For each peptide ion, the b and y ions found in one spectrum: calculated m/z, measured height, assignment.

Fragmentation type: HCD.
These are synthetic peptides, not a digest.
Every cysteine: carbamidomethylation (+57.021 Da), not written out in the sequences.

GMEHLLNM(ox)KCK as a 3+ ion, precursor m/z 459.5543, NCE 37
[
- 922.485|1354 = y7
- 809.401|2084 = y6
- 795.382|729 = b7
- 696.317|2084 = y5
- 681.339|1250 = b6
- 594.797|521 = y9(2+)
- 582.274|1875 = y4
- 568.255|3855 = b5
- 530.276|1562 = y8(2+)
- 455.171|2812 = b4
- 435.238|3438 = y3
- 405.204|938 = y6(2+)
- 348.662|521 = y5(2+)
- 307.143|10000 = y2
- 291.641|312 = y4(2+)
- 189.069|3125 = b2
- 147.113|4270 = y1
]

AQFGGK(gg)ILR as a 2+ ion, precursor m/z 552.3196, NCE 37
[
- 904.536|10000 = y7
- 757.468|6401 = y6
- 700.446|1600 = y5
- 643.425|600 = y4
- 452.772|300 = y7(2+)
- 401.287|1000 = y3
- 379.238|300 = y6(2+)
- 350.727|300 = y5(2+)
- 347.171|100 = b3
- 322.216|300 = y4(2+)
- 288.203|800 = y2
- 200.103|3601 = b2
- 175.119|1600 = y1
]

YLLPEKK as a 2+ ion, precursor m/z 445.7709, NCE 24
[
- 727.471|1400 = y6
- 616.334|300 = b5
- 614.387|8501 = y5
- 501.303|8398 = y4
- 404.250|200 = y3
- 390.239|1100 = b3
- 364.239|300 = y6(2+)
- 307.697|1000 = y5(2+)
- 277.155|10000 = b2
- 275.208|2400 = y2
- 251.155|100 = y4(2+)
- 147.113|500 = y1
]

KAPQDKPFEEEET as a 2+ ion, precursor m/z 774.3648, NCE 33
[
- 1419.627|741 = y12
- 1348.590|4073 = y11
- 1299.622|1111 = b11
- 1251.538|370 = y10
- 1170.579|1482 = b10
- 1123.479|1851 = y9
- 1041.536|1851 = b9
- 1008.452|2222 = y8
- 912.494|1111 = b8
- 880.357|5556 = y7
- 714.836|5927 = b12(2+)
- 710.317|1111 = y12(2+)
- 674.799|10000 = y11(2+)
- 668.373|5927 = b6
- 650.314|5185 = b11(2+)
- 585.793|2593 = b10(2+)
- 540.278|6297 = b5
- 521.272|741 = b9(2+)
- 507.193|741 = y4
- 425.251|1111 = b4
- 378.151|1111 = y3
- 249.108|2222 = y2
- 200.139|8517 = b2
- 120.066|5185 = y1
]